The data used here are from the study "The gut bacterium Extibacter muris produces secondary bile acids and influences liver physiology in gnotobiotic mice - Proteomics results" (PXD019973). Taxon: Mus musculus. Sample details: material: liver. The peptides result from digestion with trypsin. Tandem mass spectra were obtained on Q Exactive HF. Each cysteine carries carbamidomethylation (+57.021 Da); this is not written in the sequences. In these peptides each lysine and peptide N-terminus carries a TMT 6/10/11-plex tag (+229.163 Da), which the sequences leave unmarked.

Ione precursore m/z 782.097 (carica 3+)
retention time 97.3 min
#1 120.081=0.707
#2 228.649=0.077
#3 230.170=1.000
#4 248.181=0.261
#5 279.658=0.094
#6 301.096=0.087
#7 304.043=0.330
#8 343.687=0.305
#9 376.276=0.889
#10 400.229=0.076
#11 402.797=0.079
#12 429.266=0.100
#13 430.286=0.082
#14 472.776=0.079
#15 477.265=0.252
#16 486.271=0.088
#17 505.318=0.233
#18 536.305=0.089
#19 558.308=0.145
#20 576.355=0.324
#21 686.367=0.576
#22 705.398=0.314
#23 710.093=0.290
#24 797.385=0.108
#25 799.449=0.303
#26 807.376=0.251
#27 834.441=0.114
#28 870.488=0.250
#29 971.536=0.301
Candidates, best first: {"AQEQLATALQNLEEAEK": "firm"}
Chemical formula: C95[13C]8H172N24[15N]2O35 | Calculated mass: 2343.2687 Da | Intensity explained: 58% | Bond coverage: 11 of 16 | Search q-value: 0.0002 | Protein: Tropomyosin alpha-4 chain (Tpm4, Q6IRU2) | Location: 66-82 | Measured neutral mass: 2343.269 Da | Order not shown by the fragments: A1-Q2, A8-L12
Marked peaks: 230.170 [tag ion]; 376.276 [y1]; 686.367 [b4]; 576.355 [y3]; 705.398 [y4]; 799.449 [b5]; 971.536 [b7]; 870.488 [b6]; 505.318 [y2]; 558.308 [b3]; 834.441 [y5]; 429.266 [b2]